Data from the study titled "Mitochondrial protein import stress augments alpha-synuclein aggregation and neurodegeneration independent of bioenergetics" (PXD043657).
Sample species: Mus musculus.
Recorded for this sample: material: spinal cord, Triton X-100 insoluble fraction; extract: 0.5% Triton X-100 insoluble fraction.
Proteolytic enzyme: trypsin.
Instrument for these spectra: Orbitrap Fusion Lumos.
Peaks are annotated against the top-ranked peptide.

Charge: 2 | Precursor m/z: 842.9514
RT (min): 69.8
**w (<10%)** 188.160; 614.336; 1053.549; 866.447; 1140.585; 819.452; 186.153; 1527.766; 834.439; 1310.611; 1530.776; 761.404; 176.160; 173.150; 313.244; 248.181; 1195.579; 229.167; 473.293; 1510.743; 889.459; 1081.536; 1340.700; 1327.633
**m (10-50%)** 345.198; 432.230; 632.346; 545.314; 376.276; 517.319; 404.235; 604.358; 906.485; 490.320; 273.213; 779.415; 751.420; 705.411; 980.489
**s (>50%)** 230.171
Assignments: intact tag 230.17, b1 345.20, b2 432.23, b4 632.35, b3 545.31, y1 376.28, a3 517.32, a2 404.24, y3 604.36, y6 906.49, y2 490.32, b5 779.42, a5 751.42, y4 705.41, b7 980.49, b4-H2O 614.34, y7 1053.55, b6 866.45, y8 1140.59, y5 819.45, precursor-NH3++ 834.44, b5-H2O 761.40, b9 1195.58, y2-NH3 473.29, y6-NH3 889.46, b8 1081.54, y10 1340.70
Shortlist:
1) (tmt)-DSLSFSNTNNK(tmt), 99%
Formula: C66[13C]8H119N17[15N]2O25; Calculated monoisotopic mass: 1683.8834 Da; Mass error: +2.9 ppm; Cleavages seen: 10 of 10; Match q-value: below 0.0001; Protein match: Complement C1q subcomponent subunit A (C1qa, P98086); Protein positions: 185-195; Species: Mus musculus; Order not shown by the fragments: none